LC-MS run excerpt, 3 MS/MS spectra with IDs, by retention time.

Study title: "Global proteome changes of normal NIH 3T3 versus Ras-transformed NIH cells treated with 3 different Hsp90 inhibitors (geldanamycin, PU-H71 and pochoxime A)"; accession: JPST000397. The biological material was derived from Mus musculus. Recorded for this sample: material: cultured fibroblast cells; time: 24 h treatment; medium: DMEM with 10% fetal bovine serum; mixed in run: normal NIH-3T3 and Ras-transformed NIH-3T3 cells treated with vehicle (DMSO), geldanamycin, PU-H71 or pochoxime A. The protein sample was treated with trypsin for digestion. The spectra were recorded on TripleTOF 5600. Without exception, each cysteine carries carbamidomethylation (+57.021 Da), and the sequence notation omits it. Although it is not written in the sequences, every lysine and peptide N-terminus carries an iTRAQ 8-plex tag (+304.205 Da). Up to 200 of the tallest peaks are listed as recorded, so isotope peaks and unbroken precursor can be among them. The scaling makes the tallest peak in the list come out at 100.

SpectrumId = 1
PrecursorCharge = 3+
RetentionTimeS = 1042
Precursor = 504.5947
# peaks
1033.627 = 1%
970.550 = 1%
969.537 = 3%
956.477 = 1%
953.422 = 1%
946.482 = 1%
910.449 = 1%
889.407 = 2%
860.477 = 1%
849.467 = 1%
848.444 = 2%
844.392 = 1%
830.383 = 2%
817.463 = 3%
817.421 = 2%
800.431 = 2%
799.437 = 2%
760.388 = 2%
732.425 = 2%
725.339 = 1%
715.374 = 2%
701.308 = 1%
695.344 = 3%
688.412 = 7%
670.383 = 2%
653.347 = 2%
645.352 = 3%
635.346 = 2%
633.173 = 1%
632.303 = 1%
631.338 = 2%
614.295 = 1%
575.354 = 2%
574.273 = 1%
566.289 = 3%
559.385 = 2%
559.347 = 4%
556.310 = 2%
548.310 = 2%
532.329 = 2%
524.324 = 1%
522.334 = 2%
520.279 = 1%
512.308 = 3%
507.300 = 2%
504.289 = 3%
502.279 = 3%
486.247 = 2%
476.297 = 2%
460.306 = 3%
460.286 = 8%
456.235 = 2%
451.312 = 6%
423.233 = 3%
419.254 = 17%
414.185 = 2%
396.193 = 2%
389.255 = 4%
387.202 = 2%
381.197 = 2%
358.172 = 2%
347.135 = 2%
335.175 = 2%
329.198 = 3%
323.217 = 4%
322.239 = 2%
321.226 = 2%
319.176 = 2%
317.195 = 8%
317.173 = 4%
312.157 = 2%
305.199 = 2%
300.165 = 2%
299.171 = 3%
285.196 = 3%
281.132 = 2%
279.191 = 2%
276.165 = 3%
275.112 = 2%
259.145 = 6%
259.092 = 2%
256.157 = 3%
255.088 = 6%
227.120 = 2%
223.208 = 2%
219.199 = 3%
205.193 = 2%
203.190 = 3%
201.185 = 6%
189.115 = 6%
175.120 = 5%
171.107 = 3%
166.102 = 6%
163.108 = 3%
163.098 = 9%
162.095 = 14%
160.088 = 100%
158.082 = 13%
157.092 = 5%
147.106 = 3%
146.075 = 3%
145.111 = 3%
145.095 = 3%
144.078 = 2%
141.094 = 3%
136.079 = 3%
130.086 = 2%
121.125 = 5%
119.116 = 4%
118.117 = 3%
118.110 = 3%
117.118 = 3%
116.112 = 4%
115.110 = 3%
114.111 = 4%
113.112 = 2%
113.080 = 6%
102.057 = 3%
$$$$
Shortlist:
1. NM(+15.99)EEEVAITR 99%
Modifications: oxidation on M2; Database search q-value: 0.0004; Protein: 2-oxoglutarate dehydrogenase complex component E1 (Ogdh, Q60597)
Assigned peaks:
ion	m/z
b1	419.254
y4	460.286
y6	688.412
y2-NH3	259.145
y1	175.120
tag reporter	119.116
y3	389.255
y5	559.347
tag reporter	114.111
tag reporter	116.112
tag reporter	118.110
b2	566.289
tag reporter	117.118
tag reporter	118.117
b3	695.344
tag reporter	115.110
y2	276.165
tag reporter	113.112
y7-NH3	800.431
y6-H2O	670.383
y7-H2O	799.437
y8	946.482
b5	953.422

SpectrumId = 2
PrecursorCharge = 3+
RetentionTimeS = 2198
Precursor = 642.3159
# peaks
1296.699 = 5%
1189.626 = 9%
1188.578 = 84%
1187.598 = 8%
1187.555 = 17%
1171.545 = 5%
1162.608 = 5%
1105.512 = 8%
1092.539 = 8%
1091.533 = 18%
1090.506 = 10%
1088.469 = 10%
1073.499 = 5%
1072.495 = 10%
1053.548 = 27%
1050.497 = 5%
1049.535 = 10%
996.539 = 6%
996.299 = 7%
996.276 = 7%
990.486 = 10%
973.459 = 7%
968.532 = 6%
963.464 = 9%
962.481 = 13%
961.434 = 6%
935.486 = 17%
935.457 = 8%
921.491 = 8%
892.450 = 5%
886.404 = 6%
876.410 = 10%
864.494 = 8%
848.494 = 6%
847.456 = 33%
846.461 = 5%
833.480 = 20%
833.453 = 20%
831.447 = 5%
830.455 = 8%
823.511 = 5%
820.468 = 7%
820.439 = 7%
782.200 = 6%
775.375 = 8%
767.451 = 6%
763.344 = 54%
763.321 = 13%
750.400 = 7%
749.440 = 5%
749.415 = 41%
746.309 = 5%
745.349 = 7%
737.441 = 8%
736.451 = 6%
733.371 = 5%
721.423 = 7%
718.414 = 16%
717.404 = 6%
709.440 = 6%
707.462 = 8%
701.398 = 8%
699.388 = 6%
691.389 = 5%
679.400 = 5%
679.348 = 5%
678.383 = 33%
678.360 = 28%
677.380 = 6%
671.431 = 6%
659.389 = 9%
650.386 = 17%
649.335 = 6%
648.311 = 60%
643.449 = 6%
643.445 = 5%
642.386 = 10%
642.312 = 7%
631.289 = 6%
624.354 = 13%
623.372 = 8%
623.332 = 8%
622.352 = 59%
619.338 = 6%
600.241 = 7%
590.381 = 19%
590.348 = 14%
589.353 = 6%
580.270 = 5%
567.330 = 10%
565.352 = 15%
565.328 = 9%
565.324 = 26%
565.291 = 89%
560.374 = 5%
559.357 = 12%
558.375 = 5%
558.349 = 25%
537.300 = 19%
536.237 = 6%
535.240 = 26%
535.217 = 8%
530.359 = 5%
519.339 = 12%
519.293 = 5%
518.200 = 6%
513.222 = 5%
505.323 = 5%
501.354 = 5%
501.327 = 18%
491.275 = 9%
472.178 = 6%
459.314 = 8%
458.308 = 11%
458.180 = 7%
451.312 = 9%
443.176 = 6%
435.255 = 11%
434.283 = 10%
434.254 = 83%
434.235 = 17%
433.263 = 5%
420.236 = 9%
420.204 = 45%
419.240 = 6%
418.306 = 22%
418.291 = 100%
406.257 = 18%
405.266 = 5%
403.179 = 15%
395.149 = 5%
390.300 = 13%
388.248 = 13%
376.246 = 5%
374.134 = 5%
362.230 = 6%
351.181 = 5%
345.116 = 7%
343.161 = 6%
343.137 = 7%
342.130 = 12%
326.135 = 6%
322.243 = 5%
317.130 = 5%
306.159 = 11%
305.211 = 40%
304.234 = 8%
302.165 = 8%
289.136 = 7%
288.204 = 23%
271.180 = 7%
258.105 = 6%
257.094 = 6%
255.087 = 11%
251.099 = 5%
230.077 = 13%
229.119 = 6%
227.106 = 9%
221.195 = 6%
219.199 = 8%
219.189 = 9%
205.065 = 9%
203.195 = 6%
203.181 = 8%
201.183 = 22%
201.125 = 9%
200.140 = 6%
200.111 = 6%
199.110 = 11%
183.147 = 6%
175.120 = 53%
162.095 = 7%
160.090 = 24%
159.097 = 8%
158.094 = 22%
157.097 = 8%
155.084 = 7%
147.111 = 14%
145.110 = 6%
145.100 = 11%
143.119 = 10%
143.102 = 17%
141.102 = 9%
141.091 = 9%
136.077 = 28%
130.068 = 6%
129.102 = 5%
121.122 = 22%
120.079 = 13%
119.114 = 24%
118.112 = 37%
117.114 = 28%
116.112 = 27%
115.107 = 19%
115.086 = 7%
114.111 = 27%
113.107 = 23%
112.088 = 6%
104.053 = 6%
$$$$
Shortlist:
1. EMLAADNLDIDNMR 99%
Modifications: only the fixed ones; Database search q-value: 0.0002; Protein: Pseudouridylate synthase 7 homolog (Pus7, Q91VU7)
Assigned peaks:
ion	m/z
b2	565.291
b1	434.254
y5	648.311
y6	763.344
y1	175.120
y3	420.204
b4	749.415
tag ion	305.211
tag reporter	118.112
b3	678.383
tag reporter	117.114
tag reporter	114.111
tag reporter	116.112
y4	535.240
tag reporter	119.114
tag reporter	113.107
tag reporter	121.122
y1-NH3	158.094
tag reporter	115.107
a2	537.300
a1	406.257
a3	650.386
b6	935.486
y3-NH3	403.179
b1 13C	435.255
y2	306.159
y7	876.410
b7	1049.535
y9-NH3	1088.469
y8	990.486
y9	1105.512
b5	820.439
a4	721.423
y2-NH3	289.136
y8-NH3	973.459
imm(R-NH3)	112.088
imm(M)	104.053
internal-DNL	343.161
y4-NH3	518.200
y5-NH3	631.289
y6-NH3	746.309
y10-NH3(2+)	580.270
b8	1162.608

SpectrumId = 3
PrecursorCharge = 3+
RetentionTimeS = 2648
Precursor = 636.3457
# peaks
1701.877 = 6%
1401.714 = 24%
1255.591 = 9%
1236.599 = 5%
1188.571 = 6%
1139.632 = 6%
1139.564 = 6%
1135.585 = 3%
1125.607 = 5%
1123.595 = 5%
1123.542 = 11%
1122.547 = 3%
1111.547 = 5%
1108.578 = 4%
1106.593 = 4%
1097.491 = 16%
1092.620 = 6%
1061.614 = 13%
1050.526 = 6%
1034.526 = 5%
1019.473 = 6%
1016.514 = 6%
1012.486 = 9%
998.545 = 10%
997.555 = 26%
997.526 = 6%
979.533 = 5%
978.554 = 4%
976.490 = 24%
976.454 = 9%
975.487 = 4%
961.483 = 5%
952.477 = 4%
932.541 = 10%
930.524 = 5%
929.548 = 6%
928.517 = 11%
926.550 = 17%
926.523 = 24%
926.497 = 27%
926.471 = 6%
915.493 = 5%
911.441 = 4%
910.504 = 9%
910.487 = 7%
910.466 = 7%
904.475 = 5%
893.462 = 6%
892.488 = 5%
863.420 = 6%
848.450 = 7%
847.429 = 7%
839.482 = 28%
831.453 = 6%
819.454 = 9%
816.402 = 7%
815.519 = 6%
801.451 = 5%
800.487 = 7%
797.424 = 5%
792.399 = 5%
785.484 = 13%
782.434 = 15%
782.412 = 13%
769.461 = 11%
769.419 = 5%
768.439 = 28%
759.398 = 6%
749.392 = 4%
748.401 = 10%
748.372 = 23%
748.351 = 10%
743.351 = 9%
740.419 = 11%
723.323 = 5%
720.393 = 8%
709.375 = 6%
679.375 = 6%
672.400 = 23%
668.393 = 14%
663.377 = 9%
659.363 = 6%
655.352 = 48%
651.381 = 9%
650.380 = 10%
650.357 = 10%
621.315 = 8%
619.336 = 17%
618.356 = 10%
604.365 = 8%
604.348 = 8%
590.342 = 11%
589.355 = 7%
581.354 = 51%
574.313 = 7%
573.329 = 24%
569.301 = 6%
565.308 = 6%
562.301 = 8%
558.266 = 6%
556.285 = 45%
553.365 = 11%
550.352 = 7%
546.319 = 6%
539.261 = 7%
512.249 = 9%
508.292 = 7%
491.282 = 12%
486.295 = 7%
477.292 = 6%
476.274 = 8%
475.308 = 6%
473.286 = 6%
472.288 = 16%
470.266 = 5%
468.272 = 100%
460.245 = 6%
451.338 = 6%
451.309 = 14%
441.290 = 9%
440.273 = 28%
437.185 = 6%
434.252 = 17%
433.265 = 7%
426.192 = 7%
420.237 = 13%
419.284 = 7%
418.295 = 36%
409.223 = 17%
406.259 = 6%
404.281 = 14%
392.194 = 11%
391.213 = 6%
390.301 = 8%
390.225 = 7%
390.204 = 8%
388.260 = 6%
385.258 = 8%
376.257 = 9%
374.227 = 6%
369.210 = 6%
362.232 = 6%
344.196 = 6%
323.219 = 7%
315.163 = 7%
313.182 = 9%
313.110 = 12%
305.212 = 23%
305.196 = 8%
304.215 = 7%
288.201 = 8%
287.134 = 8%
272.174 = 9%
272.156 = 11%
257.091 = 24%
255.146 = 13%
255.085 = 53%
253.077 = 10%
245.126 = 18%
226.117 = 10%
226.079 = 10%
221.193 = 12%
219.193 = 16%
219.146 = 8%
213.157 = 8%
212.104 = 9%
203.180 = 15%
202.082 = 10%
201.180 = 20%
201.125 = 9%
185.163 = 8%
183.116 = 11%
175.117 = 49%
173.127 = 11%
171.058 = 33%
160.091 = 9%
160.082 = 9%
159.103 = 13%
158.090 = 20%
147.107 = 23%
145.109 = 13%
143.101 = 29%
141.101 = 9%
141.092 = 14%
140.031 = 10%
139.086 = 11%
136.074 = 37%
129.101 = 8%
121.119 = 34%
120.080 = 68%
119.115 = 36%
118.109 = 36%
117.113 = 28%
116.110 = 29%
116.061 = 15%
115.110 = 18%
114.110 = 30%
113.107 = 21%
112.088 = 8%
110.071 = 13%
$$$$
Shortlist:
1. YLSNQASALVFFSR 99%
Modifications: only the fixed ones; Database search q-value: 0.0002; Protein: Alpha-N-acetylgalactosaminidase (Naga, Q9QWR8)
Assigned peaks:
ion	m/z
b1	468.272
b2	581.354
y1	175.117
y5	655.352
y4	556.285
imm(Y)	136.074
tag reporter	118.109
tag reporter	119.115
tag reporter	121.119
tag reporter	114.110
tag reporter	116.110
tag reporter	117.113
y6	768.439
y7	839.482
a1	440.273
y8	926.497
y9	997.555
tag ion	305.212
tag reporter	113.107
y1-NH3	158.090
tag reporter	115.110
y2-NH3	245.126
y3	409.223
b4	782.434
b3	668.393
y7(2+)	420.237
y3-NH3	392.194
a2	553.365
b3-H2O	650.380
b5	910.504
y13(2+)	720.393
imm(R-NH3)	112.088
internal-QAS	287.134
internal-LSN	315.163
y4-NH3	539.261
b5-NH3	893.462
y3-H2O	391.213
y9-H2O	979.533
b5-H2O	892.488
y10	1125.607
y10-NH3	1108.578